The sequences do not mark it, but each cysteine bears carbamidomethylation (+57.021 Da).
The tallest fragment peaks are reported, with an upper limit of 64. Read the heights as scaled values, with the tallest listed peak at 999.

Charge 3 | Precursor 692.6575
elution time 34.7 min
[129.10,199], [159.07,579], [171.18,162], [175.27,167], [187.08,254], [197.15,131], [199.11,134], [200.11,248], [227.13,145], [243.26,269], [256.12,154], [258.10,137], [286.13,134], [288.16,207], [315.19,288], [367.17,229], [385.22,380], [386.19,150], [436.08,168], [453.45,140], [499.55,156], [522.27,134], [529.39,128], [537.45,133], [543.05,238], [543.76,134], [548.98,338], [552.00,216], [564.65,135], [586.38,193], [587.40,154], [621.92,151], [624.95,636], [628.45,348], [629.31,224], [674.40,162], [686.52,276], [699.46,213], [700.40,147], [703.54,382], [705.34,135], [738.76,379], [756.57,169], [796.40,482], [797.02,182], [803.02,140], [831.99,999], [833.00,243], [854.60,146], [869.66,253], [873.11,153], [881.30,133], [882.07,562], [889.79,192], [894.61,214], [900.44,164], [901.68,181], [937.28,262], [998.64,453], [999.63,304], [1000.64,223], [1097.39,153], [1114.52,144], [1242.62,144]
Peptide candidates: {"SVQVADAYQENHCQSLAR": "secure"}
Formula: C85H134N28O31S | Explained intensity: 30% | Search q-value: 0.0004 | Neutral mass: 2074.951 Da
Fragment assignments:
* 175.27 = y1
* 1114.52 = y9
* 1242.62 = y10
* 621.92 = y10 2+
* 703.54 = y11 2+
* 738.76 = y12 2+
* 796.40 = y13 2+
* 831.99 = y14 2+
* 881.30 = y15 2+
* 187.08 = b2
* 315.19 = b3
* 537.45 = b10-H2O 2+
* 159.07 = a2
* 548.98 = y9-H2O 2+ or y14-H2O 3+

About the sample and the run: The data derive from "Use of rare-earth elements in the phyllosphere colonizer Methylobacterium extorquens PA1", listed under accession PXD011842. The sample originates from Methylorubrum extorquens PA1. Experimental condition: strain: PA1; material: bacterial cells. Digestion was done with trypsin. The peptide ions were fragmented by HCD; the mass spectrometer was Orbitrap Fusion. Fragment m/z values are accurate only to about 0.5.